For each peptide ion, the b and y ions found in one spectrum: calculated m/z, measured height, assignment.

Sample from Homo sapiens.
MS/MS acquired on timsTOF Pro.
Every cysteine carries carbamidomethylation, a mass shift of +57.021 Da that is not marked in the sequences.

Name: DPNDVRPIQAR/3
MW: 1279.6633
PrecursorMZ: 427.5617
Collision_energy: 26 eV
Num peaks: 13
292.68 40 y5++
327.13 78 b3+
349.17 67 b6++
370.73 53 y6++
374.21 47 y3+
420.26 86 y7++
442.16 48 b4+
477.78 82 y8++
487.30 67 y4+
518.26 15 b9++
534.80 100 y9++
583.33 64 y10++
584.35 70 y5+

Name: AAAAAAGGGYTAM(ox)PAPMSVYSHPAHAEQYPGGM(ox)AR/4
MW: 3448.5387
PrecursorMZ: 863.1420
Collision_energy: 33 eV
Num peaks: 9
598.29 46 b9+
604.29 49 y6+
652.30 48 y12++
700.82 98 y13++
767.35 25 y7+
862.41 100 b11+
933.44 10 b12+
1101.50 87 y20++
1185.54 51 y22++

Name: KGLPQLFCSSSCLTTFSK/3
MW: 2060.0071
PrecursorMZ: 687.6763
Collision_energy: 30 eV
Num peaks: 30
234.14 38 y2+
299.21 39 b3+
381.21 53 y3+
392.74 41 b7++
396.26 27 b4+
428.72 39 y7++
472.23 34 y8++
472.75 40 b8++
482.26 62 y4+
524.32 46 b5+
559.26 50 y10++
559.79 54 b10++
583.31 73 y5+
637.40 85 b6+
639.28 51 y11++
683.32 33 b12++
696.39 46 y6+
712.81 39 y12++
784.47 100 b7+
856.42 40 y7+
881.91 33 y15++
914.44 13 b16++
943.46 43 y8+
944.50 49 b8+
1030.49 32 y9+
1031.53 37 b9+
1117.52 5 y10+
1118.57 10 b10+
1205.60 10 b11+
1277.55 21 y11+

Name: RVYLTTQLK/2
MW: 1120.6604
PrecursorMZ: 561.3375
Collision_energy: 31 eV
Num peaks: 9
260.20 100 y2+
419.24 68 b3+
532.32 41 b4+
590.35 34 y5+
633.37 28 b5+
734.42 26 b6+
862.48 56 b7+
965.57 32 y8+
975.56 20 b8+

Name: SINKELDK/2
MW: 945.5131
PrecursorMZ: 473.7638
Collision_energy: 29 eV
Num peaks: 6
504.27 60 y4+
572.30 30 b5+
632.36 44 y5+
746.40 100 y6+
800.41 14 b7+
859.49 36 y7+

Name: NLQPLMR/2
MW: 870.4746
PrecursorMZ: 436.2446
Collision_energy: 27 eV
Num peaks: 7
228.13 14 b2+
306.16 31 y2+
356.19 24 b3+
419.24 32 y3+
453.25 34 b4+
516.30 100 y4+
644.35 35 y5+

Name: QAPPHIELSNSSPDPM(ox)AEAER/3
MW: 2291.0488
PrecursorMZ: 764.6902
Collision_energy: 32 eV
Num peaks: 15
410.19 77 y7++
467.70 90 y8++
487.26 61 b9++
504.24 46 y4+
516.23 85 y9++
559.74 82 y10++
575.28 61 y5+
587.80 46 b11++
631.31 60 b12++
660.28 57 y12++
737.35 71 b14++
819.37 100 y7+
886.48 40 b8+
973.51 49 b9+
1031.45 29 y9+

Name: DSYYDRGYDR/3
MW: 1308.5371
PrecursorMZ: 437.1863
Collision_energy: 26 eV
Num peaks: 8
333.67 47 y5++
391.18 52 y6++
453.21 35 y3+
472.71 86 y7++
510.23 26 y4+
554.25 100 y8++
597.76 38 y9++
1020.41 58 b8+

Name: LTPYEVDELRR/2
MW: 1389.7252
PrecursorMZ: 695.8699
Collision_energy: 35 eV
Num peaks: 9
444.30 65 y3+
573.35 53 y4+
604.30 60 b5+
688.37 31 y5+
703.37 54 b6+
787.44 100 y6+
1079.55 46 y8+
1176.60 8 y9+
1216.62 44 b10+

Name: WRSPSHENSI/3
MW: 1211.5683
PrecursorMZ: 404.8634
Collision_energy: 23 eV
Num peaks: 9
343.19 31 b2+
376.19 29 b6++
430.22 12 b3+
440.71 56 b7++
497.73 100 b8++
541.24 44 b9++
614.30 73 b5+
751.36 31 b6+
880.41 21 b7+